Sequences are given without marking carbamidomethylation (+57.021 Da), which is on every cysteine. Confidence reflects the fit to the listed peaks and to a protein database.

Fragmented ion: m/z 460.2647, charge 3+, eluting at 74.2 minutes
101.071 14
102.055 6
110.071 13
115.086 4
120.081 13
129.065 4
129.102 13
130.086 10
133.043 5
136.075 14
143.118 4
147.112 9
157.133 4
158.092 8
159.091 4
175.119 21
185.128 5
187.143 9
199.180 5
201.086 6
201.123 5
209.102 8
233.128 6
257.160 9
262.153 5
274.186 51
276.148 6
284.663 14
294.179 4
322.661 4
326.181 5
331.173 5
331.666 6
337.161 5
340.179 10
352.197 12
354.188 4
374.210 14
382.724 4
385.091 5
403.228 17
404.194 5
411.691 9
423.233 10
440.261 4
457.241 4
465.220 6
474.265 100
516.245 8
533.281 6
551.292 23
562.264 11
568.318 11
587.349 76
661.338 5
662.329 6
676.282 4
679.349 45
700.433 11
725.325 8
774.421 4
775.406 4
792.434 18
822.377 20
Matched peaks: y1 at 175.119 | y5 at 679.349 | y5 2+ at 340.179 | y6 at 792.434 | b2 at 129.065 | b6 at 587.349 | b7 at 700.433 | y1-NH3 at 158.092 | y5-H2O at 661.338 | y5-NH3 at 662.329 | y5-H2O 2+ at 331.173 | y5-NH3 2+ at 331.666 | y6-H2O at 774.421 | y6-NH3 at 775.406 | a2 at 101.071 | immonium F at 120.081
Peptide: AGIVFVLNDFKR [strong, 90%]
Mods: none; Calculated mass: 1377.7769 Da; Error: -3.3 ppm; Share of listed intensity explained: 32%; Bond coverage: 4 of 11

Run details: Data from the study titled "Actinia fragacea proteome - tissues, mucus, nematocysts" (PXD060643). organism=Actinia fragacea. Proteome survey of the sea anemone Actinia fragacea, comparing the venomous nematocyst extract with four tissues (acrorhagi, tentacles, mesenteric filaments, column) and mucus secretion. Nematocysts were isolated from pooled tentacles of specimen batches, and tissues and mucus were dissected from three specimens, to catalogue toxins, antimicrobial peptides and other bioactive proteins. The sample: material: nematocysts; extract: SDT buffer protein extract, trypsin digest. Cleaved with trypsin. Instrument of acquisition: Q Exactive HF.